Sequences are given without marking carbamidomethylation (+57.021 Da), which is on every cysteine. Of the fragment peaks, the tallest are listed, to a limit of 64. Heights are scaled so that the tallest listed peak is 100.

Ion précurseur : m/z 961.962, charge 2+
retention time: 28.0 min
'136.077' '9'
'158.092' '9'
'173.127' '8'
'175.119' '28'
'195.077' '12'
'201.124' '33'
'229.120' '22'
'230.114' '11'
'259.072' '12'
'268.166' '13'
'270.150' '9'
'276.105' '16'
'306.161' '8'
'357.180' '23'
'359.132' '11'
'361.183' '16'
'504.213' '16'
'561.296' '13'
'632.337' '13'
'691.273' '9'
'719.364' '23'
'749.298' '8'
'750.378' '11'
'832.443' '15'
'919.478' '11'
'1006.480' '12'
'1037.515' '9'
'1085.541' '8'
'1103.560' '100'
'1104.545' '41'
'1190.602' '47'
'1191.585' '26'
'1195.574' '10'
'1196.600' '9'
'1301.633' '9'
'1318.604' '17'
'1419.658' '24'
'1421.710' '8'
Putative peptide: DIQM(+15.99)TQSPSSLSASLGER, 0.99
PTMs: oxidation on M4
Calculated monoisotopic mass: 1921.9051 Da
Order not shown by the fragments: D1-I2, T5-Q6, P8-S9, S14-L15, G16-E17
Labelled peaks: 175.119 = y1; 361.183 = y3; 561.296 = y5; 632.337 = y6; 719.364 = y7; 832.443 = y8; 919.478 = y9; 1103.560 = y11; 1190.602 = y12; 229.120 = b2; 357.180 = b3; 504.213 = b4; 158.092 = y1-NH3; 1085.541 = y11-H2O; 1301.633 = y13-NH3; 201.124 = a2; 230.114 = internal TQ

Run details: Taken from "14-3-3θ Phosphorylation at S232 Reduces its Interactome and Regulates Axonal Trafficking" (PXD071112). The biological source of the sample is Mus musculus. Sample details: material: cerebral cortex; genotype: Cre control; sex: male; time: 3 months of age; extract: anti-14-3-3θ immunoprecipitation. Proteolysis was carried out with trypsin. These are HCD spectra acquired on LTQ Orbitrap Velos.